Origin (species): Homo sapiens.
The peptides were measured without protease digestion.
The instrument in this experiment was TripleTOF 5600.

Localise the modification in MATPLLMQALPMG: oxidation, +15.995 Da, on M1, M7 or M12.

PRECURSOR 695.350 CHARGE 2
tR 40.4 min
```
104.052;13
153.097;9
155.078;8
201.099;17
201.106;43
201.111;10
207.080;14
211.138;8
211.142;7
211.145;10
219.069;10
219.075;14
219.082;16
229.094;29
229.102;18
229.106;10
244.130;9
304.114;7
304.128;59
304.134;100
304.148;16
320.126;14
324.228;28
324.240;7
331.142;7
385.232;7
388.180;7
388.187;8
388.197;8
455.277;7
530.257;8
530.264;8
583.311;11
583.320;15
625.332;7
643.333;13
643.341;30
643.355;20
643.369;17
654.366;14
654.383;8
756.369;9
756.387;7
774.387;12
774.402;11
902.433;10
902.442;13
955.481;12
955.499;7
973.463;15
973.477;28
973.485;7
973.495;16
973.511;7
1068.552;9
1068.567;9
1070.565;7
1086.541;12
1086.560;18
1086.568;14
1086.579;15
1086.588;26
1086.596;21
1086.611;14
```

M[Oxidation]ATPLLMQALPMG, with M1 as the site. When tested against b2 at 219.082, b3 at 320.126 and b6 at 643.355, the placement at M1 holds and the placement at M7 does not. For y2 at 207.080, b2 at 219.082 and b6 at 643.355, M1 gives a match and placement on M12 gives none.

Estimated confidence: confident
Fragment assignments: immonium M (104.052), b2-64 (155.078), y2 (207.080), b2 (219.082), y3 (304.134), b3 (320.126), internal PLL (324.228), internal MQA (331.142), b5 (530.264), internal PLLMQ (583.320), b6-18 (625.332), b6 (643.355), internal PLLMQA (654.366), b7-18 (756.387), b7 (774.387), b8 (902.442), b9-18 (955.481), b9 (973.485), y9 (973.511), b10-18 (1068.552), y10 (1070.565), b10 (1086.568)